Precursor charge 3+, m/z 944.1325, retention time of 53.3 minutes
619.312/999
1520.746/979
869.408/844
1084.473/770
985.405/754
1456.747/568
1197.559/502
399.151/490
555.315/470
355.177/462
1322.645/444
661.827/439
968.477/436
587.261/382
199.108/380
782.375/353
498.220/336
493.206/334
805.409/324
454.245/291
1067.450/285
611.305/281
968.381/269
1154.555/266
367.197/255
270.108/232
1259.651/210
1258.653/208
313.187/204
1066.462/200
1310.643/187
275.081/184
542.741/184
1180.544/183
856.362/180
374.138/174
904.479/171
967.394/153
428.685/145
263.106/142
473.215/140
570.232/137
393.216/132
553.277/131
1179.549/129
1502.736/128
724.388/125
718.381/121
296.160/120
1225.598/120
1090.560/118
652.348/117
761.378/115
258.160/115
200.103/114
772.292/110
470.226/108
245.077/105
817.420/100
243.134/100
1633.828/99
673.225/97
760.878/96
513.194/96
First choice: QAIC(+57.02)NPGDEVIIPTPAWVSYPEM(+15.99)VK (prob. 0.99)
Modified residues: carbamidomethylation on C4 and oxidation on M23; Calculated monoisotopic mass: 2829.3717 Da; Mass error: +1.4 ppm; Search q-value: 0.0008; Peptide ends: one end was not made by the enzyme; Order not shown by the fragments: Q1-A2, P6-D8, P13-T14, P21-E22, M23-K25
Fragment ions: 199.108 [int(PT)], 200.103 [b2], 245.077 [int(DE)], 270.108 [int(PGD)], 275.081 [int(C(+57.02)N)], 296.160 [b3-NH3], 313.187 [b3], 355.177 [int(PAW)], 367.197 [int(PTPA)], 374.138 [int(PEM(+15.99))], 393.216 [y3], 399.151 [int(PGDE)], 454.245 [int(PAWV)], 473.215 [b4], 498.220 [int(PGDEV)], 553.277 [int(PTPAW)], 555.315 [y5-CH4SO], 570.232 [b5-NH3], 587.261 [b5], 611.305 [int(PGDEVI)], 619.312 [y5], 652.348 [int(PTPAWV)], 661.827 [y11++], 718.381 [y6-CH4SO], 760.878 [y13++], 761.378 [y13++ iso1], 782.375 [y6], 805.409 [y7-CH4SO], 817.420 [y14++], 856.362 [b8], 869.408 [y7], 904.479 [y8-CH4SO], 967.394 [b9-H2O], 968.381 [b9-NH3], 968.477 [y8], 985.405 [b9], 1066.462 [b10-H2O], 1067.450 [b10-NH3], 1084.473 [b10], 1090.560 [y9-CH4SO], 1154.555 [y9], 1179.549 [b11-H2O], 1180.544 [b11-H2O iso1], 1197.559 [b11], 1225.598 [y10], 1258.653 [y11-CH4SO], 1259.651 [y11-CH4SO iso1], 1310.643 [b12], 1322.645 [y11], 1456.747 [y13-CH4SO], 1502.736 [y13-H2O], 1520.746 [y13], 1633.828 [y14]

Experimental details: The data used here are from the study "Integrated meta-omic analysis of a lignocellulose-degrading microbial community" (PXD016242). The sample: organism: SEM1b microbial consortium (Ruminiclostridium thermocellum, Coprothermobacter proteolyticus, Methanothermobacter thermautotrophicus and others); material: cells from culture; medium: spruce cellulose medium; time: 38 h. The protease used was trypsin. How were the spectra acquired? On Q Exactive, using HCD.